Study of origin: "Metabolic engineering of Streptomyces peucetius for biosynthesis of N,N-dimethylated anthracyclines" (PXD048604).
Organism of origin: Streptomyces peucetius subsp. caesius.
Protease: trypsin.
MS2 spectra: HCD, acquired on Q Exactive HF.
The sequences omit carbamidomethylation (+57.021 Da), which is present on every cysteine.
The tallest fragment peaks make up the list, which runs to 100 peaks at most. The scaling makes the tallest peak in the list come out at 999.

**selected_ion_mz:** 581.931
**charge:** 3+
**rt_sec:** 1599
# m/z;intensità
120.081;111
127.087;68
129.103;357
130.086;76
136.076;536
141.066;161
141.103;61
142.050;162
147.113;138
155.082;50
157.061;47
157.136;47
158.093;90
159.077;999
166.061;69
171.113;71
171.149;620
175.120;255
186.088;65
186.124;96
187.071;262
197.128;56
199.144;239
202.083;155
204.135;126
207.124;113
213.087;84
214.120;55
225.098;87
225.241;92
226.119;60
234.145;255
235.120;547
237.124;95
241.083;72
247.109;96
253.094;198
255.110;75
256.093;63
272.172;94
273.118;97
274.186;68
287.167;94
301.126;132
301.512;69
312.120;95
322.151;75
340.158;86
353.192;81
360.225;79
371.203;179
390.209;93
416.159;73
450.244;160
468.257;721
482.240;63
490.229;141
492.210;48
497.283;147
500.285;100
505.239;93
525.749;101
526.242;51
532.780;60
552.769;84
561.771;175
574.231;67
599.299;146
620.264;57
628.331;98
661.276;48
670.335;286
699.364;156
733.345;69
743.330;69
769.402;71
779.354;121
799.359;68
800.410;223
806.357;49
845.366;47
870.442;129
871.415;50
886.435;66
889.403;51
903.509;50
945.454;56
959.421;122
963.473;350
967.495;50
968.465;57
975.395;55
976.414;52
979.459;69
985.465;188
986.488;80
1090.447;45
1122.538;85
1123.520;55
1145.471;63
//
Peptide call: N[+0.9840]ANSAYHDTVAMPHSK, probable
Matched intensity: 41% | Observed mass: 1742.771 Da
Identified fragments: 147.113 (y1), 234.145 (y2), 371.203 (y3), 468.257 (y4), 599.299 (y5), 670.335 (y6), 769.402 (y7), 870.442 (y8), 985.465 (y9), 1122.538 (y10), 561.771 (y10²⁺), 779.354 (y14²⁺), 187.071 (b2), 975.395 (b9), 1145.471 (b11), 129.103 (y1-H2O), 130.086 (y1-NH3), 353.192 (y3-H2O), 450.244 (y4-H2O), 226.119 (y4-NH3²⁺), 552.769 (y10-H2O²⁺), 806.357 (y15-NH3²⁺), 159.077 (a2), 273.118 (a3), 322.151 (int. PHS), 416.159 (int. YHD), 136.076 (Y immonium)